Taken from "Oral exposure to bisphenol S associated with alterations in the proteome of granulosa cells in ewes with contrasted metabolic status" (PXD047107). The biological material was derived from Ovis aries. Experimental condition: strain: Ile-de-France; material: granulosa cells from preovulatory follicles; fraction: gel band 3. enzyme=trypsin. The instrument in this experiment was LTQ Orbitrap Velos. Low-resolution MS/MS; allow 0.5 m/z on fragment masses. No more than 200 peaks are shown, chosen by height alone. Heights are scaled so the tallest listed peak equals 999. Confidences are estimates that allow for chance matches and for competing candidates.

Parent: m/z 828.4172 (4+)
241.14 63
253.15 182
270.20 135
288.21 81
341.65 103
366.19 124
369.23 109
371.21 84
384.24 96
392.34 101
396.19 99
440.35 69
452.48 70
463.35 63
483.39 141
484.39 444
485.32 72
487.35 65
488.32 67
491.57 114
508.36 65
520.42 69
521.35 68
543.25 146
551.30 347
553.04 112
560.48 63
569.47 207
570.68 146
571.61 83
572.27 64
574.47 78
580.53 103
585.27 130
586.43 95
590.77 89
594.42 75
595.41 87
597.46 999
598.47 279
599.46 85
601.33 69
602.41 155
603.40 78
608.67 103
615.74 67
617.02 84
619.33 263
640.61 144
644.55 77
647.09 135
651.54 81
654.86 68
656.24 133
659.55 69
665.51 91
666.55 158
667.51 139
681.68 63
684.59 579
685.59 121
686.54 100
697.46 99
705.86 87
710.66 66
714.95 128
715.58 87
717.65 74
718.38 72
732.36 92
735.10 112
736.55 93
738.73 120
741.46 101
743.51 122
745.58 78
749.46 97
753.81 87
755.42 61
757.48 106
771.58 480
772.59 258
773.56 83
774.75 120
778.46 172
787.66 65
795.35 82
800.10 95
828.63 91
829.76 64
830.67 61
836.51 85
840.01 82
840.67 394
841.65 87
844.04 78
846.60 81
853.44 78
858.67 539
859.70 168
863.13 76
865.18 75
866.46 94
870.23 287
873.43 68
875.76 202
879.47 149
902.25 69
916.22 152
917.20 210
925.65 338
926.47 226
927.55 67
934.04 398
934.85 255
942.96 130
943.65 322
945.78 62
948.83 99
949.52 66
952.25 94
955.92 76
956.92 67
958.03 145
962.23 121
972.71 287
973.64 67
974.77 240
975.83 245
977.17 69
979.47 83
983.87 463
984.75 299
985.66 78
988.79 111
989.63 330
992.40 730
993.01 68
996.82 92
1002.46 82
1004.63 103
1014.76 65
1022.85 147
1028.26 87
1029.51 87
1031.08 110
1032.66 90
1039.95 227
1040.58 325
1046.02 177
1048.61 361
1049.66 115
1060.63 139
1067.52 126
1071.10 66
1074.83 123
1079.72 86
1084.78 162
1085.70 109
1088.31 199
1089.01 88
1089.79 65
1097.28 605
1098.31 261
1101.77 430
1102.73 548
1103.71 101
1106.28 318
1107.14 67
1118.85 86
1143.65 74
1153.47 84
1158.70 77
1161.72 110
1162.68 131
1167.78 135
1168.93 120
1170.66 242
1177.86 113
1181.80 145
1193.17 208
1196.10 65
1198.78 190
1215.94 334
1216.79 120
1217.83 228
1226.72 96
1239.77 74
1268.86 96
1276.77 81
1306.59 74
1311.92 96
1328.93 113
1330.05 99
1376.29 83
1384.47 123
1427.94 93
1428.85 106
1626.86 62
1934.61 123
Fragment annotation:
1170.66	y10+
992.40	y17++
1048.61	y18++ +L
484.39	b4+
597.46	b5+ +I
684.59	b6+ +S
771.58	b7+ +S
858.67	b8+ +S
972.71	b9+ +N
1101.77	b10+ +E
551.30	b10++
1215.94	b11+ +N
608.67	b11++
1328.93	b12+ +L
1427.94	b13+ +V
580.53	b5-NH3+
666.55	b6-H2O+
840.67	b8-H2O+
1198.78	b11-NH3+
485.32	b4+ iso1
598.47	b5+ iso1
685.59	b6+ iso1
772.59	b7+ iso1
859.70	b8+ iso1
973.64	b9+ iso1
1216.79	b11+ iso1
1330.05	b12+ iso1
Peptide: IRTIISSSNENLVQNLKETLQETAQETVN plus a calcium ion in place of two protons (+37.947 Da), site not determined (prob. 40%) / none of these (prob. 60%)
Observed mass: 3309.640 Da